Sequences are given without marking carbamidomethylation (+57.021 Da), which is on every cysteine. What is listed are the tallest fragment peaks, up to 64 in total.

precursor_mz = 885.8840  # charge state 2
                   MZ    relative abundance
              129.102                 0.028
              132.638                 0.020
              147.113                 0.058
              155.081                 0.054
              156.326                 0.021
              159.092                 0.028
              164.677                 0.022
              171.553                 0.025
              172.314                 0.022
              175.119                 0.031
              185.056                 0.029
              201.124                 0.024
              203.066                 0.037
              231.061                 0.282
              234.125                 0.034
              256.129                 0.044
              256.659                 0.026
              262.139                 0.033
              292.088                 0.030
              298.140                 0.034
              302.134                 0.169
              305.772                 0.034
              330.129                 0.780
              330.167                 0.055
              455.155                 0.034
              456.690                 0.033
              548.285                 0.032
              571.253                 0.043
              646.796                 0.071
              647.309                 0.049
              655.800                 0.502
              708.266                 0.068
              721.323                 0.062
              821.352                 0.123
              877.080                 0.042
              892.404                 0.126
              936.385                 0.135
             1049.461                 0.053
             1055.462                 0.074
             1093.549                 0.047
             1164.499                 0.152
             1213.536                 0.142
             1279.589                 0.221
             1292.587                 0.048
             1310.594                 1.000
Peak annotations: 147.113: y1, 262.139: y2, 892.404: y7, 1055.462: y8, 1213.536: y10, 1310.594: y11, 655.800: y11++, 721.323: y12++, 231.061: b2, 330.129: b3, 129.102: y1-H2O, 1292.587: y11-H2O, 646.796: y11-H2O++, 203.066: a2, 302.134: a3, 155.081: int. PG, 256.129: int. PGT, 708.266: int. PGTYCE
Sequence: DDVMPGTYCEIDLDK [very high]
Modifications: only the fixed ones
Calculated monoisotopic mass: 1769.7488 Da
Error: +2.6 ppm
Cleavages seen: 8 of 14
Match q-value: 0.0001
Precursor neutral mass: 1769.753 Da
Residues the ladder does not order: G6-T7, C9-L13

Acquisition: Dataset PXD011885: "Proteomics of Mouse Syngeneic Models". The analysed material came from Mus musculus. The sample: strain: 4T1; tumor type: breast cancer; extract: membrane-enriched fraction. Proteolytic enzyme: trypsin. Spectra were recorded on Q Exactive using HCD fragmentation.